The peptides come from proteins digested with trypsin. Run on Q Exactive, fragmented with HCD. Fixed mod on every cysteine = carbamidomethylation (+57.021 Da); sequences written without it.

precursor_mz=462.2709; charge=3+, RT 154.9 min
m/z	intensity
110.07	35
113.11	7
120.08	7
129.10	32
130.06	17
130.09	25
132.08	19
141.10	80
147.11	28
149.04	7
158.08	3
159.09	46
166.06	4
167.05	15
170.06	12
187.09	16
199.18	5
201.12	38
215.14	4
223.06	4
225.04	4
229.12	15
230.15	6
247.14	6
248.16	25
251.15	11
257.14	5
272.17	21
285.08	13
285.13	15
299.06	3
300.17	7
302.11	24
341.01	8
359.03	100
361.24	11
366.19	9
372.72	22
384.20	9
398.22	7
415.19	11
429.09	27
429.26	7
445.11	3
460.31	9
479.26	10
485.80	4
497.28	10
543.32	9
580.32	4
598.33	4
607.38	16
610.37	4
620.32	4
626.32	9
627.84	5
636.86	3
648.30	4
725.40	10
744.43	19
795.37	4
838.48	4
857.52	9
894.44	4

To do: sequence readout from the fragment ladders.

For the precursor at m/z 462.2709 in charge state 3+, the neutral mass is 1383.791 Da.

The y ions, taken from the C-terminus, build up from water plus a proton (19.018):
y1 147.11: +128.09 = K
y2 248.16: +101.05 = T
y3 361.24: +113.08 = L/I
y4 460.31: +99.07 = V
y5 607.38: +147.07 = F
y6 744.43: +137.05 = H
y7 857.52: +113.09 = L/I
Going from the last y ion to the whole peptide (MH+): 527.28 = an unassigned stretch

b ladder, read from the N-terminal end, beginning with a proton (1.007):
b2 300.17: +299.16 = a gap consistent with L/I + W
b3 415.19: +115.02 = D

The complement of y 857.52 lies 113.10 from b 415.19: L/I

These steps get as far as <gap 299.16>DLLHFVLTK, leaving the gaps open. Each L may be isoleucine.

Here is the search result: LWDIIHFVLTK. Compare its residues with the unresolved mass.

Gap 299.16 -> LW (299.163)
Its calculated mass is 1383.791 Da, and the precursor gives 1383.791.

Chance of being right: 98%
Assigned peaks: 159.09 [Imm-W], 110.07 [Imm-H], 129.10 [y1-H2O], 147.11 [y1], 130.09 [y1-NH3], 248.16 [y2], 372.72 [y6^2+], 272.17 [a2], 744.43 [y6], 607.38 [y5], 361.24 [y3], 415.19 [b3], 497.28 [int. IHFV], 479.26 [int. DIIH], 857.52 [y7], 460.31 [y4], 543.32 [y9^2+], 384.20 [int. HFV], 120.08 [Imm-F], 300.17 [b2], 429.26 [y7^2+], 398.22 [int. IHF], 230.15 [y2-H2O], 627.84 [y10-NH3^2+], 485.80 [y8^2+]